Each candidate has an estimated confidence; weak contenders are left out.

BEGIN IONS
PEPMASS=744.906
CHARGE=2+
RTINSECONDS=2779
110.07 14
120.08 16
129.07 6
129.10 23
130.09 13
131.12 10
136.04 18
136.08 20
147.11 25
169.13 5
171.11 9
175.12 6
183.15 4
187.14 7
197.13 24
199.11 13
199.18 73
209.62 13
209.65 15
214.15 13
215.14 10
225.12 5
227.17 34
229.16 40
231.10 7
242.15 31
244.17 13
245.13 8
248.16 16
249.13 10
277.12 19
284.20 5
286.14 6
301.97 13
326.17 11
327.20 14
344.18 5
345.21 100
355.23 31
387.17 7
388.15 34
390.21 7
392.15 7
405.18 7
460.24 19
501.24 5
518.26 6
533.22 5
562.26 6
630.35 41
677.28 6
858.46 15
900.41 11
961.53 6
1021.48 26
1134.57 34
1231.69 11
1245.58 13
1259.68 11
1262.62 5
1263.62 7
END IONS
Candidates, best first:
* ILQLM[+31.9898]LDGIDPTK, 90%
Modifications: dioxidation on M5 | Calculated monoisotopic mass: 1487.7905 Da | Intensity explained: 62% | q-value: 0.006 | From protein: Aspartic proteinase oryzasin-1 (LOC123404415, A0A8I6XYT6) | Position in protein: 332-344 | Order not shown by the fragments: L6-D7, G8-I9
Fragment assignments:
147.11 → y(1)
248.16 → y(2)
345.21 → y(3)
460.24 → y(4)
630.35 → y(6)
858.46 → y(8)
1021.48 → y(9)
1134.57 → y(10)
1262.62 → y(11)
227.17 → b(2)
355.23 → b(3)
129.10 → y(1)-H2O
130.09 → y(1)-NH3
327.20 → y(3)-H2O
199.18 → a(2)
171.11 → int(GI)
199.11 → int(PT)
214.15 → int(LQ-CO)
242.15 → int(LQ)
249.13 → int(LM[+31.9898]-CO)
277.12 → int(LM[+31.9898])
286.14 → int(LDG)
326.17 → int(IDP)
390.21 → int(LM[+31.9898]L)
392.15 → int(M[+31.9898]LD)
405.18 → int(QLM[+31.9898])
518.26 → int(LQLM[+31.9898])
1263.62 → y(11) 13C

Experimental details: The study covers Hordeum vulgare and Rhizopus arrhizus. Sample details: treatment: solid-state fermentation with Rhizopus oryzae. The digest was prepared with trypsin. Acquisition: HCD on Q Exactive HF.